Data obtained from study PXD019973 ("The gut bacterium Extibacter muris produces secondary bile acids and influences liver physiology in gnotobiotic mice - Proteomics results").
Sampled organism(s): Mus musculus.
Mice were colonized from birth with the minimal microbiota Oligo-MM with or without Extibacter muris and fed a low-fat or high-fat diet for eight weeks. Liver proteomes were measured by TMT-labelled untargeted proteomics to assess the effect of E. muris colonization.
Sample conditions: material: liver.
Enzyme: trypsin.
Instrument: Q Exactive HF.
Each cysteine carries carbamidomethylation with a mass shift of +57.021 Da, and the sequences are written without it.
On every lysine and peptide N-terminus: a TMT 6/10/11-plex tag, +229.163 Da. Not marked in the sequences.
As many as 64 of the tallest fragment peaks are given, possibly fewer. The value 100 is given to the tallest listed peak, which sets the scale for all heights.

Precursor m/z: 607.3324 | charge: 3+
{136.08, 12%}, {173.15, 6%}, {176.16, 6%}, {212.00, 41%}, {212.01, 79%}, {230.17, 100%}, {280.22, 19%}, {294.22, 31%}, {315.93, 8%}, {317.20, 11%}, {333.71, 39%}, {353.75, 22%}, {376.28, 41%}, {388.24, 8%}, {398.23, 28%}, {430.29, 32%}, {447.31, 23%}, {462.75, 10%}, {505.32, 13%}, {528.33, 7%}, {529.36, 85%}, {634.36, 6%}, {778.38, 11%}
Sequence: SIVHEEVYEEK (99%)
Modifications: only the fixed ones; Molecular formula: C76[13C]8H132N16[15N]2O26; Monoisotopic mass: 1818.9769 Da; Error: -0.9 ppm; Intensity explained: 59%; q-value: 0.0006; Species: Mus musculus
Explained peaks:
136.08 immonium Y
230.17 cleaved tag
317.20 b1+
333.71 b4++
376.28 y1+
398.23 b5++
430.29 b2+
462.75 b6++
505.32 y2+
529.36 b3+
634.36 y3+